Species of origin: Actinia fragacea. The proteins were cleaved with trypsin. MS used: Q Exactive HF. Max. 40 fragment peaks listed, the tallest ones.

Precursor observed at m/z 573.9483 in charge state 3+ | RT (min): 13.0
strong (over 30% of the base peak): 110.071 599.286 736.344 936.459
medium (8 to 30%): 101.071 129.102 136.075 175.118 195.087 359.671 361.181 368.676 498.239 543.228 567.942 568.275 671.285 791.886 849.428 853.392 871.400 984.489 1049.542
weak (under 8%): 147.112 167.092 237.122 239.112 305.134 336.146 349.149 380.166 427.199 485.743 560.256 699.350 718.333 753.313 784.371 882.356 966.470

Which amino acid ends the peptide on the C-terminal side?
It is arginine (R).

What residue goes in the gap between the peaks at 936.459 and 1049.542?
The spacing comes out at 113.083. That corresponds to leucine or isoleucine (L/I), residue mass 113.084.

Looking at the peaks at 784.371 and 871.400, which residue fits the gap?
gap=87.029; residue=serine (S); residue mass=87.032

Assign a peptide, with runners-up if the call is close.
  HGQGYQISIHTHGER - 99%

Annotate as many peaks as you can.
- y1, 175.118
- y3, 361.181
- y4, 498.239
- y5, 599.286
- y6, 736.344
- y6^2, 368.676
- y7, 849.428
- y8, 936.459
- y9, 1049.542
- y12^2, 699.350
- y14^2, 791.886
- b2, 195.087
- b4, 380.166
- b5, 543.228
- b6, 671.285
- b6^2, 336.146
- b7, 784.371
- b8, 871.400
- b9, 984.489
- y6-18, 718.333
- y6-18^2, 359.671
- b3-18, 305.134
- b8-18, 853.392
- b8-18^2, 427.199
- b9-18, 966.470
- a2, 167.092
- precursor-18^3, 567.942
- precursor-17^3, 568.275
- internal-HT, 239.112
- internal-QGY, 349.149
- imm. Q, 101.071
- imm. H, 110.071
- imm. Y, 136.075